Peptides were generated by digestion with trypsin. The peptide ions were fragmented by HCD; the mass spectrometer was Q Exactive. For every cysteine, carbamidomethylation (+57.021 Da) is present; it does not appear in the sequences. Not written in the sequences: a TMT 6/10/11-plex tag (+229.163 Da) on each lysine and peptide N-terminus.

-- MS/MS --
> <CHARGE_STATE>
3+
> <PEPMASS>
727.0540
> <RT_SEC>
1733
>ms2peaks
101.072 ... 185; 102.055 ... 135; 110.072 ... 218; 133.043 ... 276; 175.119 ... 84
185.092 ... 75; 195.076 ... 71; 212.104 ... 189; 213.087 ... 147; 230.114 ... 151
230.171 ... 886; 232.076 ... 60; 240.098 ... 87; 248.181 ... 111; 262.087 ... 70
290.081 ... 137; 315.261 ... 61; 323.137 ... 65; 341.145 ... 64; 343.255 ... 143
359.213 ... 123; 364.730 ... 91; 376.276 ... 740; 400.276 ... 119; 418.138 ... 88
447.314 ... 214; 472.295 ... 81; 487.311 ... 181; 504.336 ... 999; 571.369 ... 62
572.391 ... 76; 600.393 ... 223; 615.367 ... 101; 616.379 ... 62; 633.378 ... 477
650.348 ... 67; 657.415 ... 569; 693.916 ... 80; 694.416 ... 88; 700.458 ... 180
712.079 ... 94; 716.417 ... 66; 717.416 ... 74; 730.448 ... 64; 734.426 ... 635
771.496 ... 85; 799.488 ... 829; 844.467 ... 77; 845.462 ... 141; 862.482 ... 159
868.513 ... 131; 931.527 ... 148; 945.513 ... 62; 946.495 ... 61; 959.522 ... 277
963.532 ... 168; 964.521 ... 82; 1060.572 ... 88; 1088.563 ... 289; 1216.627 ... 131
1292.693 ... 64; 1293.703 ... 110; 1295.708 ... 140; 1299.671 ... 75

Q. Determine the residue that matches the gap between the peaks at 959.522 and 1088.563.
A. The difference is 129.041, which corresponds to glutamate (E), residue mass 129.043.

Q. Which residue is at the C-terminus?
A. K, lysine.

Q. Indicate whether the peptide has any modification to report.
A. Modifications to report: none.

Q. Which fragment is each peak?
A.
m/z 376.276: y1+ +K
m/z 447.314: y2+ +A
m/z 504.336: y3+ +G
m/z 633.378: y4+ +E
m/z 734.426: y5+ +T
m/z 862.482: y6+ +Q
m/z 963.532: y7+ +T
m/z 343.255: b1+ +L
m/z 400.276: b2+ +G
m/z 487.311: b3+ +S
m/z 600.393: b4+ +L
m/z 657.415: b5+ +G
m/z 799.488: b7+ +AA
m/z 959.522: b8+ +C
m/z 1088.563: b9+ +E
m/z 1216.627: b10+ +Q
m/z 615.367: y4-H2O+
m/z 716.417: y5-H2O+
m/z 844.467: y6-H2O+
m/z 845.462: y6-NH3+
m/z 945.513: y7-H2O+
m/z 315.261: a1+
m/z 771.496: a7+
m/z 931.527: a8+
m/z 1060.572: a9+
m/z 212.104: int QT-H2O
m/z 230.114: int QT
m/z 232.076: int AC
m/z 262.087: int CE-CO
m/z 290.081: int CE
m/z 418.138: int CEQ
m/z 101.072: immonium Q
m/z 102.055: immonium E
m/z 133.043: immonium C(cam)
m/z 230.171: whole tag

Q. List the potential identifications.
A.
- LGSLGAACEQTQTEGAK, 99%